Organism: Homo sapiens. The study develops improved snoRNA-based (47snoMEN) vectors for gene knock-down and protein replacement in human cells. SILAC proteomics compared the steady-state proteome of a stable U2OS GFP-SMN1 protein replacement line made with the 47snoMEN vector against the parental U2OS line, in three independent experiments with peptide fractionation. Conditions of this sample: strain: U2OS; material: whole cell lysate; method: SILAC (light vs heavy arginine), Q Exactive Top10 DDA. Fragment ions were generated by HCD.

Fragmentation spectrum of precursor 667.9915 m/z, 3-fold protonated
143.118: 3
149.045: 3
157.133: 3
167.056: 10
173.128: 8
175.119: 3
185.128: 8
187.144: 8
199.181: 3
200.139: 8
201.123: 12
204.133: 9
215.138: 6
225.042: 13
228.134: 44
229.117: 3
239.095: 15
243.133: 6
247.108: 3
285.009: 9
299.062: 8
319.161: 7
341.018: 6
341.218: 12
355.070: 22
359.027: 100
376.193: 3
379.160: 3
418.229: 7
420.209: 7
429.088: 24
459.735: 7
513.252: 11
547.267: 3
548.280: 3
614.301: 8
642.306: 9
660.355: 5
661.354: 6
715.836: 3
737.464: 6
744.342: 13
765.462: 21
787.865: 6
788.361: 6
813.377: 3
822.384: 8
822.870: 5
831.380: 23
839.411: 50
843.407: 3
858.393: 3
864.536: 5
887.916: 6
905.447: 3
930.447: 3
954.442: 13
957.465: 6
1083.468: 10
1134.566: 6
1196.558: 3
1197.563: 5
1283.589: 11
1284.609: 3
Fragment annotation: 175.119 y1+, 376.193 y3+, 513.252 y4+, 614.301 y5+, 839.411 y7+, 420.209 y7++, 954.442 y8+, 1083.468 y9+, 1196.558 y10+, 1283.589 y11+, 642.306 y11++, 715.836 y12++, 744.342 y13++, 787.865 y14++, 831.380 y15++, 887.916 y16++, 228.134 b2+, 341.218 b3+, 822.384 y7-NH3+, 822.870 y15-NH3++, 200.139 a2+, 379.160 internal-SSGF, 788.361 y14++ 13C
Putative IDs:
  (carb)-ALLSSGFSLEDPQTHSNR (very high, 99%)
Chemical formula: C84H132N26O31
Monoisotopic mass: 2000.9552 Da
Mass error: -1.3 ppm
Protein match: Heat shock protein HSP 90-beta (HSP90AB1, P08238)
Protein's organism: Homo sapiens
Precursor neutral mass: 2000.953 Da
Order not shown by the fragments: A1-L2, P12-Q13, S16-N17